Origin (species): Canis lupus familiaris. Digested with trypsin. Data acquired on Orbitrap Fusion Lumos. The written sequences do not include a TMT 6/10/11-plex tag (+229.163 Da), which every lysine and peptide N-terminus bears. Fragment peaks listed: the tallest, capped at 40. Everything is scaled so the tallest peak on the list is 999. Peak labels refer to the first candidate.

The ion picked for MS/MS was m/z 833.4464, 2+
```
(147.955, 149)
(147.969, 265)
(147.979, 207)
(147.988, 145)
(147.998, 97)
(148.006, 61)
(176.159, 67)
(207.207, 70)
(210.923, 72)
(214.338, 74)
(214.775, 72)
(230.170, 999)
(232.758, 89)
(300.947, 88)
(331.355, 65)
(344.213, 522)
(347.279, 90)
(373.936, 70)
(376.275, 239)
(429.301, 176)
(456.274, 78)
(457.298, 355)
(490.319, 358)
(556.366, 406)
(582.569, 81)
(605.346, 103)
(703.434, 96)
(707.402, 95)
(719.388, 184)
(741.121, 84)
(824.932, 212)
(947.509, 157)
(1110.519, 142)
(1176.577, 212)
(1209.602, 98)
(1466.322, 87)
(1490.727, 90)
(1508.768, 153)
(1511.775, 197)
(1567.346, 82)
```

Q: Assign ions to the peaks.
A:
376.275 → y1 +K
490.319 → y2 +N
605.346 → y3 +D
719.388 → y4 +N
1110.519 → y7 +FED
1209.602 → y8 +V
344.213 → b1 +N
457.298 → b2 +L
556.366 → b3 +V
703.434 → b4 +F
947.509 → b6 +ED
1176.577 → b8 +ND
429.301 → a2
824.932 → parent-NH3++
230.170 → cleaved tag

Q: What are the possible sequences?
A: NLVFEDNDNK (secure)

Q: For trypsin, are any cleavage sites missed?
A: No site was missed.